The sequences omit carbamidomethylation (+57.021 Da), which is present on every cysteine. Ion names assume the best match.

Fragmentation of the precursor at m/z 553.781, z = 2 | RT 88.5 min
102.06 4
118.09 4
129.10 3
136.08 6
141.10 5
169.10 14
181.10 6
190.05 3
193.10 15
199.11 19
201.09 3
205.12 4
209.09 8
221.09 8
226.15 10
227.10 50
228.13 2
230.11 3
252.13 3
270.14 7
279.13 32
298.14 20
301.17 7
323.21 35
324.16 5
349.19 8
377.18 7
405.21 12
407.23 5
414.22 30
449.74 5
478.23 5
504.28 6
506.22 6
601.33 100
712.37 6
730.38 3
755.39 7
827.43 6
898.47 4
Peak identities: 279.13 y2, 407.23 y3, 504.28 y4, 601.33 y5, 301.17 y5^2, 730.38 y6, 827.43 y7, 414.22 y7^2, 898.47 y8, 449.74 y8^2, 209.09 b2, 377.18 b4, 506.22 b5, 712.37 y6-H2O, 405.21 y7-H2O^2, 181.10 a2, 252.13 a3, 349.19 a4, 478.23 a5, 141.10 int PA-CO, 169.10 int PA, 199.11 int PE-CO, 226.15 int PK, 227.10 int PE, 298.14 int APE, 323.21 int PPK, 324.16 int PEP, 102.06 immonium E, 136.08 immonium Y
First choice: [Gln->pyro-Glu]-QPAPEPPKPY (99%)
PTMs: cyclisation to pyroglutamate on the N-terminus
Theoretical neutral mass: 1105.5444 Da
Matched intensity: 87%
Source protein: Serine/arginine repetitive matrix protein 2 (SRRM2, Q9UQ35)
Protein positions: 162-171
Protein's organism: Homo sapiens
Stretches of unproven order: Q1-P2, P9-Y10

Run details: Species sampled: Homo sapiens. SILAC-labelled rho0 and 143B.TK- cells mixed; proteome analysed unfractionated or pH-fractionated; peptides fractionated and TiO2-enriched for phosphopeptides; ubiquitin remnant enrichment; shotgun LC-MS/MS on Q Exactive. Experimental condition: material: cells; strain: 143B.TK- and its rho0 derivative (mixed); method: SILAC labelling, Q Exactive; silac mix: rho0 cells versus parental 143B.TK- cells. Fragmentation used: HCD.